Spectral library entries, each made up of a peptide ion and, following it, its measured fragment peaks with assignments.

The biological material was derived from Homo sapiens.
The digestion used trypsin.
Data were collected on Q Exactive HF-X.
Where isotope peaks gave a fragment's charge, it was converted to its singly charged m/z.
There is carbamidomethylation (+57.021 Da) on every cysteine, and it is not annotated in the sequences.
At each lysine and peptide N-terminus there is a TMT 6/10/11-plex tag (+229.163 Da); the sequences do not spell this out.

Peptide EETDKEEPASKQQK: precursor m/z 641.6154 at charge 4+
110.071 37
136.076 10
155.126 12
156.123 14
158.131 11
158.136 15
173.150 22
175.119 15
175.157 10
176.160 13
188.160 12
214.508 24
230.171 185 tag ion
331.219 10 a1
359.213 17 b1
376.277 34 y1
488.257 15 b2
504.336 19 y2
632.395 18 y3
704.332 68 b4
736.073 11
744.387 11 b9²⁺
1061.591 10 b5
1076.685 20 y5
1086.648 14
1089.658 17
1162.639 11 a6
1190.633 32 b6
1233.709 12
1244.776 114 y7
1291.680 28 a7
1319.676 63 b7
1373.819 23 y8
1390.836 62
1673.953 29
1703.000 65
1766.938 23
1825.037 29
1860.122 108 y10
1904.056 12 a11
1922.040 39
1932.058 12 b11
2031.057 10
2076.194 16 y12
2178.162 19
2188.170 12 b13
2206.186 11
2231.165 17
2236.189 28
2249.193 110
2253.208 109
2334.284 54
2389.302 113
2406.320 770
2519.422 15
2545.431 37
2563.445 999 parent
Reliability: 99%

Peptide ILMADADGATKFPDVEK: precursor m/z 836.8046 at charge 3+
101.071 25
102.055 17 imm E
110.071 125
120.081 174 imm F
133.043 16
136.076 64
141.102 14
155.082 20
155.126 25
156.124 30
158.130 19
158.137 22
159.092 19
169.098 27
169.134 16
173.150 64
175.119 56
175.157 27
176.160 51
183.113 14
183.150 14
185.093 16 int. PD-CO
186.153 40
188.160 49
201.124 14
212.103 23
213.088 23 int. PD
226.119 49
228.135 16
229.167 33
230.171 999 tag ion
248.181 83
262.119 19
301.210 15
312.153 17
313.244 31
315.260 186 a1
330.271 16
342.271 15
343.255 309 b1
376.277 213 y1
386.261 14
428.345 19 a2
456.339 192 b2
473.294 15
487.309 16 y2-H2O
505.318 64 y2
559.384 17 a3
587.380 125 b3
604.388 199 y3
628.388 15
658.418 50 b4
719.418 26 y4
734.442 24
806.418 37
816.469 279 y5
844.483 23 b6
946.520 28 y6-NH3
959.511 141 b7
963.537 90 y6
1016.529 28 b8
1087.567 35 b9
1176.143 114
1188.616 20 b10
1205.640 21
1260.801 40
1264.718 16
1320.796 38 y7
1391.771 56
1394.782 28
1421.845 49 y8
1507.809 21
1517.881 48 a11
1526.861 27
1545.880 262 b11
1549.903 193 y10
1578.842 13
1664.944 69 y11
1692.943 56 b12
1735.970 82 y12
1850.991 23 y13
1905.024 88 b14
2053.074 32 y15
2097.326 17
2133.138 17 b16
2166.155 47 y16
2279.240 19
2333.263 20
2356.444 25
2383.434 80
2490.389 22
2508.406 412 parent
2563.522 19
2581.532 23
2639.559 16
2654.594 16
2665.575 28
2682.585 19
2735.606 19
2753.622 22
Reliability: 99%

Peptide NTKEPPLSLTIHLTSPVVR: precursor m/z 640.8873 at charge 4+
101.071 30
102.055 57 imm E
110.071 478 imm H
112.087 25 imm R-NH3
115.087 24
116.071 26
120.081 124
133.043 22
136.076 143
155.082 23
155.126 19
156.077 22
156.124 23
158.093 38 y1-NH3
158.136 20
169.134 56
173.129 21
173.150 95
175.119 184 y1
175.157 46
176.160 64
185.092 21
186.153 56
188.160 60
197.129 62
201.124 19
215.140 25
217.083 34
223.156 49
229.167 23
230.171 999 tag ion
248.181 72
251.151 63
257.162 29 y2-NH3
273.213 88
284.161 38 int. SPV
288.204 32
291.224 159
313.244 36
330.271 33
343.255 21
344.214 34 b1
349.245 91
363.204 26
371.190 55
376.277 454
377.240 234 y7-H2O²⁺
386.261 34
401.764 33 b3²⁺
402.236 22
433.298 29
448.313 49
452.283 61
457.298 22
470.310 37 y4
476.308 86
477.324 228
491.301 31
492.322 51
509.322 21
557.342 36 y5
563.358 18
575.377 56
577.310 56
588.338 20
590.372 98
590.408 101
597.310 20
649.391 69
658.390 108 y6
689.401 44
690.404 73
691.407 105
705.401 42
706.408 72
707.412 183
771.474 97 y7
786.455 27
790.475 20
804.466 123
901.517 64
904.546 25
905.502 46
908.532 57 y8
931.563 251 b4
1028.617 133 b5
1051.609 23
1097.676 27
1122.643 97
1124.649 118
1210.759 58 a7
1238.754 113 b7
1280.665 127
1280.772 334 parent²⁺
1307.776 105 b8-H2O
1325.786 152 b8
1420.860 31 b9-H2O
1438.869 34 b9
1521.910 52 b10-H2O
1539.919 28 b10
Reliability: 99%

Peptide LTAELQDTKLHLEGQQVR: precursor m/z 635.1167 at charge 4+
101.071 193 imm Q
102.055 149 imm E
110.072 822 imm H
112.087 31 imm R-NH3
120.081 163
136.076 133
155.126 35
156.124 32
158.093 59 y1-NH3
173.093 31 int. TA
173.150 61
175.119 300 y1
175.157 27
176.160 40
186.088 34 int. GQ
186.153 37
188.160 46
197.129 41
215.140 51 int. EL-CO
223.156 79 int. LH-CO
230.171 999 tag ion
242.151 41 int. LQ
243.135 31 int. EL
244.094 32 int. QD
248.181 62
251.151 93 int. LH
274.188 39 y2
297.120 48
313.244 63
314.147 40 int. GQQ
315.260 86 a1
329.240 28
330.271 44
333.190 37
343.255 163 b1
362.190 198
365.200 34
376.277 210
385.220 27 y3-NH3
386.261 50
426.292 40 b2-H2O
444.303 160 b2
447.314 34
459.314 77 int. TK
487.346 39 a3
489.361 58
515.340 298 b3
530.308 27 y4
556.331 36 int. DTK-H2O
572.398 56 int. TKL
574.344 101 int. DTK
587.328 338 y5
616.389 116 a4
644.383 879 b4
681.462 48
684.389 28
687.426 33 int. DTKL
687.462 27
702.399 40 int. QDTK
716.371 420 y6
741.473 35
757.468 238 b5
783.367 32
787.500 30
815.483 35
829.455 456 y7
849.360 29
885.527 39 b6
907.518 40
966.515 266 y8
1000.553 100 b7
1079.598 63 y9
1118.625 27
1234.676 29
1274.792 46
1331.813 80
1360.770 29
1414.839 34
1430.867 153 a9
1436.855 32 y10
1441.845 117 b9-NH3
1458.861 485 b9
1537.910 200 y11
1543.952 94 a10
1554.926 50 b10-NH3
1561.922 35
1571.947 292 b10
1652.932 113 y12
1681.014 64 a11
1709.005 47 b11
1747.046 180
1750.057 151
1763.970 67 y13-NH3
1780.996 88 y13
1904.170 749
2137.220 35
2381.342 81
2520.441 37
2538.460 116
2971.822 29
Reliability: 99%